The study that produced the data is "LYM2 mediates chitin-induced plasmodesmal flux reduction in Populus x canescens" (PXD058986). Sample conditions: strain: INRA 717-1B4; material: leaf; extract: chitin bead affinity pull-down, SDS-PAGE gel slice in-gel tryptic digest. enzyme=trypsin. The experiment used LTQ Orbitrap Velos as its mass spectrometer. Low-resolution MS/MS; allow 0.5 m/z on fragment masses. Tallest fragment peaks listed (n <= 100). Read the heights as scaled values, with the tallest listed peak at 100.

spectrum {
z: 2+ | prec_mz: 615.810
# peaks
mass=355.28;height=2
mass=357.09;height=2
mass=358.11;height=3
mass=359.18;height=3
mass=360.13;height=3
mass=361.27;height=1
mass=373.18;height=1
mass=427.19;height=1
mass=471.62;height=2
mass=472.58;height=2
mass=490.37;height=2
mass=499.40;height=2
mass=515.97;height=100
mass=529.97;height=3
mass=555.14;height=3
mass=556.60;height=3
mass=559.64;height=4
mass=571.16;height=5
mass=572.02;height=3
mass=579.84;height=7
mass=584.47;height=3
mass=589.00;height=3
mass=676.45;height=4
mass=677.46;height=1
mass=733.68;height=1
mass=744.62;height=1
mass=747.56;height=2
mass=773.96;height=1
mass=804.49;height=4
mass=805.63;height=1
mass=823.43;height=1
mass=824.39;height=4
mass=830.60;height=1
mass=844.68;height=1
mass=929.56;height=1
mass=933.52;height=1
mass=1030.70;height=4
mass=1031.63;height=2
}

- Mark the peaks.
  {"y4": 490.37, "y9++": 515.97, "y10++": 559.64, "y5": 676.45, "y5 13C": 677.46, "y7": 804.49, "y7 13C": 805.63, "y9": 1030.70, "y9 13C": 1031.63}

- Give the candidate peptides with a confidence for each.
  LSPEGAWESVR, 99%

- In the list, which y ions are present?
  y4, y5, y7, y9 and y10.

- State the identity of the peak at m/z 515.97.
  At m/z 515.97: y9++, corresponding to the last 9 residues (PEGAWESVR), charge 2+.